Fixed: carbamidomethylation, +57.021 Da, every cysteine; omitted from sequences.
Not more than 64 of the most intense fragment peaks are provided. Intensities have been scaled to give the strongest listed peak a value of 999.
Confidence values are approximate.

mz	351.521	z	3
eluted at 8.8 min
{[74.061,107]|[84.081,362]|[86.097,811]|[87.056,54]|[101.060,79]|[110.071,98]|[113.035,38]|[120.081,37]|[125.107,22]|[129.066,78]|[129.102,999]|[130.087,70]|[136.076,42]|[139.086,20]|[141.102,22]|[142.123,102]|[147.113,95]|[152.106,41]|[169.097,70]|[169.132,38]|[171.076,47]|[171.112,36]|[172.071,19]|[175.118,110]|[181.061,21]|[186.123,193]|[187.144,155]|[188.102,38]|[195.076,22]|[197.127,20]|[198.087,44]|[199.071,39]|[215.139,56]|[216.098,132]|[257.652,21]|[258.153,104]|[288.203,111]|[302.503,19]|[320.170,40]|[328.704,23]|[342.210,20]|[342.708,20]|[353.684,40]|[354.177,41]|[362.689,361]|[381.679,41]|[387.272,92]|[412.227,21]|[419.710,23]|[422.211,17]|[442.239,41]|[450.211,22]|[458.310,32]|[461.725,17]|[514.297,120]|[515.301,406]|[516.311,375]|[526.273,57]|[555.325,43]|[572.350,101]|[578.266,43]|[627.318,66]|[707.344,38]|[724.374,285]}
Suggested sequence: LTNPTNHQK
P(correct): 99%
Mods: none; Molecular formula: C44H73N15O15; Calculated mass: 1051.5411 Da; Explained intensity: 57%; Bonds covered: 6 of 8; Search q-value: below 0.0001; Order not shown by the fragments: L1-T2, H7-Q8
Annotated peaks: y1++ = 74.061, immonium K-NH3 = 84.081, immonium L/I = 86.097, immonium N = 87.056, immonium H = 110.071, y1-H2O = 129.102, y1-NH3 = 130.087, y1 = 147.113, a2 = 187.144, b2-H2O = 197.127, b2 = 215.139, y6-H2O++ = 353.684, y6-NH3++ = 354.177, y6++ = 362.689, y3 = 412.227, y7++ = 419.710, int(PTNH) = 450.211, y8-NH3++ = 461.725, y4 = 526.273, int(PTNHQ) = 578.266, y5 = 627.318, y6-NH3 = 707.344, y6 = 724.374

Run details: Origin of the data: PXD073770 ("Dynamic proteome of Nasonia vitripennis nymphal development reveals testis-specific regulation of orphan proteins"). The material is from Nasonia vitripennis. Digest: trypsin. The spectra were recorded on Q Exactive HF.